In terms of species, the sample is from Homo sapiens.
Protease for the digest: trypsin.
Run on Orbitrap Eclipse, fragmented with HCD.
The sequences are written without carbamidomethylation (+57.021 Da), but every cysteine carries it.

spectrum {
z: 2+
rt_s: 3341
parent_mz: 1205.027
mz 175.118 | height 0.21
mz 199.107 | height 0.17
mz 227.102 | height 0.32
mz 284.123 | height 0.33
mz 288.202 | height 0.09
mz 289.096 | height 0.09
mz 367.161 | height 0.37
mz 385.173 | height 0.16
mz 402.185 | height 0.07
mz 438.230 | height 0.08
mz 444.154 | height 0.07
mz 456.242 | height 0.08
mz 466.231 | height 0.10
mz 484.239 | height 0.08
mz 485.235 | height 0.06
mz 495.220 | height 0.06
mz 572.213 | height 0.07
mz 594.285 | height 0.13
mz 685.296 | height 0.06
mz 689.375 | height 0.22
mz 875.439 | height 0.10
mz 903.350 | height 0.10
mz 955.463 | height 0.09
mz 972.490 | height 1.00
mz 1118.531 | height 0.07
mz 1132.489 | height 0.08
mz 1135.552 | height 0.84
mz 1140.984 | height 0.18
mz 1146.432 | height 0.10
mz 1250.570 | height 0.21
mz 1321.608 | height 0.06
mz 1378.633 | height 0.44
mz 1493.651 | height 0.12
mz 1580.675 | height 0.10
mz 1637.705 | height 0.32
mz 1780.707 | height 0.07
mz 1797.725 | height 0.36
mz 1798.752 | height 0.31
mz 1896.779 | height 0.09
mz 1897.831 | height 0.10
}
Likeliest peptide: GAPEGTVCGSDGADYPGECQLLR
Confidence in the match: 99%
Modified residues: only the fixed ones
Matched intensity: 80%
Bond coverage: 15 of 22
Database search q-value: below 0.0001
Protein: Agrin (AGRN, O00468)
Protein's organism: Homo sapiens
Observed mass: 2408.039 Da
Order taken from the database: G1-A2, P3-T6, G17-E18, C19-L21
Fragment ions: 175.118 is y1; 288.202 is y2; 689.375 is y5; 875.439 is y7; 972.490 is y8; 1135.552 is y9; 1250.570 is y10; 1321.608 is y11; 1378.633 is y12; 1493.651 is y13; 1580.675 is y14; 1637.705 is y15; 1797.725 is y16; 1896.779 is y17; 1140.984 is y21(2+); 955.463 is y8-NH3; 1118.531 is y9-NH3; 1780.707 is y16-NH3; 1132.489 is y21-NH3(2+); 495.220 is b6-H2O; 594.285 is b7-H2O; 199.107 is internal-PE-CO; 227.102 is internal-PE; 284.123 is internal-PEG; 289.096 is internal-CQ; 444.154 is internal-PGEC; 484.239 is internal-PEGTV; 572.213 is internal-PGECQ; 685.296 is internal-PGECQL